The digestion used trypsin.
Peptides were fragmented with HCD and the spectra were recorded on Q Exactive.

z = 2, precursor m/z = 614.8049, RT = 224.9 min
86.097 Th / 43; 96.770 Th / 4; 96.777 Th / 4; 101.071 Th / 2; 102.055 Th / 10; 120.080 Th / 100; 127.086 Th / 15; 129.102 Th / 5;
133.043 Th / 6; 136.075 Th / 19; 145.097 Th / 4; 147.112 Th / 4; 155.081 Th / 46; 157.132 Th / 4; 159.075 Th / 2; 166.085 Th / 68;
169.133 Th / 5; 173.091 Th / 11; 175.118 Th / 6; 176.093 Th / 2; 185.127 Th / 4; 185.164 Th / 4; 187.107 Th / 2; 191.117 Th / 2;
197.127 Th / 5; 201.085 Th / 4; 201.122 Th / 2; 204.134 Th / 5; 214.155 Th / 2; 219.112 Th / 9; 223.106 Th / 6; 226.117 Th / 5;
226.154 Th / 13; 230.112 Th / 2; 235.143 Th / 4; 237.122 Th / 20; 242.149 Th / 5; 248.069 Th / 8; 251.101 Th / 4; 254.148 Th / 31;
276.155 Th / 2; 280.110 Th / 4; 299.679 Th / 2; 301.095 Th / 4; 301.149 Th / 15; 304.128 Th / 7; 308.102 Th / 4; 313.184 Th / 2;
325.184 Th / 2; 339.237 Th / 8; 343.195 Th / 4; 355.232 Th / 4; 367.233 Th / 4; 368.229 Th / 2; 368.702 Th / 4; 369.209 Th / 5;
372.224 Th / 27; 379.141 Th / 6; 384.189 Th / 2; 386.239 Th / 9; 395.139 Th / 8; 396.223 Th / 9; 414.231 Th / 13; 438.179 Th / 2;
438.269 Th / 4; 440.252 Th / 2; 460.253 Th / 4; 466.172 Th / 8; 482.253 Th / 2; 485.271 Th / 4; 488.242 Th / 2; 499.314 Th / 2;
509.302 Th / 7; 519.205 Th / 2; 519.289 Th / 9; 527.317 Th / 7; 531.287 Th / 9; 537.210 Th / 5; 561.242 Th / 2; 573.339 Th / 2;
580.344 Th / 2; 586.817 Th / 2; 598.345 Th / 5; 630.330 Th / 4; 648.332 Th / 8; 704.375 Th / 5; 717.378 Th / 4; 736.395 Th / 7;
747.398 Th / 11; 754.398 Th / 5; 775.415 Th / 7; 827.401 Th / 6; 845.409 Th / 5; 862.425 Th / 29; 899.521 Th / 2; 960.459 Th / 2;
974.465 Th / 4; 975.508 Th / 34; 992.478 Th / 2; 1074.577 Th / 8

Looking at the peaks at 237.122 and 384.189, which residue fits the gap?
A gap of 147.067 fits phenylalanine (F), residue mass 147.068.

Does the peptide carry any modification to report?
Yes. Modification entry: carbamidomethylation on C9.

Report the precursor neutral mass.
The value is 1227.595 Da, the product of (m/z − 1.00728) and 2.

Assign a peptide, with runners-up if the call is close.
ATAGILASC[+57.0215]FAF (0.99)

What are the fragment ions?
L/I immonium 86.10, F immonium 120.08, C(cam) immonium 133.04, a2 145.10, b2-H2O 155.08, LA-CO internal 157.13, AS internal 159.08, y1 166.09, b2 173.09, LA internal 185.13, y2-H2O 219.11, b3-H2O 226.12, TAG internal 230.11, y2 237.12, AGI internal 242.15, SC[+57.0215] internal 248.07, C[+57.0215]F-CO internal 280.11, b4 301.15, C[+57.0215]F internal 308.10, TAGI internal 343.20, AGIL internal 355.23, C[+57.0215]FA internal 379.14, y3 384.19, a5 386.24, SC[+57.0215]F internal 395.14, b5-H2O 396.22, b5 414.23, ASC[+57.0215]F internal 466.17, b6-H2O 509.30, b6 527.32, b7-H2O 580.34, b7 598.35, b9-H2O 827.40, b9 845.41, b10-H2O 974.47, b10 992.48